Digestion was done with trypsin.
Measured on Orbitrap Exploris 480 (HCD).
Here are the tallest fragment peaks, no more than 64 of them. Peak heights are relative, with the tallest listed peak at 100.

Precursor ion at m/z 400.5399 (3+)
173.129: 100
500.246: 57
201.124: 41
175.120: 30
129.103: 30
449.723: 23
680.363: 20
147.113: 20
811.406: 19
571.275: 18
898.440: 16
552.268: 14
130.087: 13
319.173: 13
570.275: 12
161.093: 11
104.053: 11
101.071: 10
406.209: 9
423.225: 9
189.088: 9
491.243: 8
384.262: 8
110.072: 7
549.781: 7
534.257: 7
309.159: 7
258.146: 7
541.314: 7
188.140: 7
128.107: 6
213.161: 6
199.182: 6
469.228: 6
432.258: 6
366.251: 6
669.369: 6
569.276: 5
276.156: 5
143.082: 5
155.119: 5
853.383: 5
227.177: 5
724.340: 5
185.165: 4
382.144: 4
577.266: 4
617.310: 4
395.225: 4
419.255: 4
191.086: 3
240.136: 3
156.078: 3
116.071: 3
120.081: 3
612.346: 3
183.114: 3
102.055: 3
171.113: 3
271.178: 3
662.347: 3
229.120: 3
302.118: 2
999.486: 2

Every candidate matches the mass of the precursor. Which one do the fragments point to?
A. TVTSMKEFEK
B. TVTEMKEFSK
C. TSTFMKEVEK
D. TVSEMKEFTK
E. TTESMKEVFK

A

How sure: 99%
Marked peaks: 147.11 y1+ | 276.16 y2+ | 423.23 y3+ | 552.27 y4+ | 680.36 y5+ | 811.41 y6+ | 406.21 y6++ | 898.44 y7+ | 449.72 y7++ | 999.49 y8+ | 500.25 y8++ | 549.78 y9++ | 201.12 b2+ | 129.10 y1-H2O+ | 130.09 y1-NH3+ | 258.15 y2-H2O+ | 534.26 y4-H2O+ | 662.35 y5-H2O+ | 491.24 y8-H2O++ | 183.11 b2-H2O+ | 173.13 a2+ | 161.09 int TS-CO | 189.09 int TS | 102.06 Imm-E | 104.05 Imm-M | 120.08 Imm-F
Probably co-isolated: LRGVDAGTLSGR, charge 3, m/z 401.23; its peaks: 175.12 y1+ | 319.17 y3+ | 432.26 y4+ | 541.31 b5+ | 612.35 b6+ | 669.37 b7+